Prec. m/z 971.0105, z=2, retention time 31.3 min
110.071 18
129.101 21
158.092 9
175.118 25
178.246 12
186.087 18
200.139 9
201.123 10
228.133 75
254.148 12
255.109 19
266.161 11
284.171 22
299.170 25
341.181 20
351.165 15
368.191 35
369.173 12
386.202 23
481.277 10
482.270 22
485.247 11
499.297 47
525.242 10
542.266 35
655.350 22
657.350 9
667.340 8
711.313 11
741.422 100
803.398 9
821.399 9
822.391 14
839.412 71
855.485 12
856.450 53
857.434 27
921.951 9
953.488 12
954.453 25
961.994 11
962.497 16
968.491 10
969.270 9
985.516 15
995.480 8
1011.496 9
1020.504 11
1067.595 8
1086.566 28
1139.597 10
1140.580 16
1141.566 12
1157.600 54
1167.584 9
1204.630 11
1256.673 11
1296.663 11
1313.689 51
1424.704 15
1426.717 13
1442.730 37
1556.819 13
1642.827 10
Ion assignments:
y2: 284.171
y4: 485.247
y5: 542.266
y6: 655.350
y8: 985.516
y9: 1086.566
y10: 1157.600
y11: 1256.673
y12: 1313.689
y12++: 657.350
y13: 1442.730
b2: 228.133
b3: 299.170
b4: 386.202
y1-H2O: 129.101
y2-H2O: 266.161
y5-NH3: 525.242
y7-H2O: 839.412
y8-NH3: 968.491
y10-H2O: 1139.597
y10-NH3: 1140.580
y12-NH3: 1296.663
b4-H2O: 368.191
b4-NH3: 369.173
b5-H2O: 481.277
b7-H2O: 667.340
a2: 200.139
prec-NH3++: 962.497
int(NA-CO): 158.092
int(NA): 186.087
int(SL): 201.123
immonium H: 110.071
ID: LNASLEGVATKW[Oxidation]LGSNHK
Conf.: likely
Measured neutral mass: 1940.006 Da

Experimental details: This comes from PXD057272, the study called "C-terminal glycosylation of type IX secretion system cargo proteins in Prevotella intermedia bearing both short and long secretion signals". Sample: Prevotella intermedia ATCC 25611 = DSM 20706. Sample conditions: strain: ATCC 25611; medium: brain-heart infusion and tryptic soy broth with hemin, vitamin K and cysteine; time: 24 h growth. Peptides were produced with trypsin as the protease. Which instrument? Orbitrap Fusion Lumos.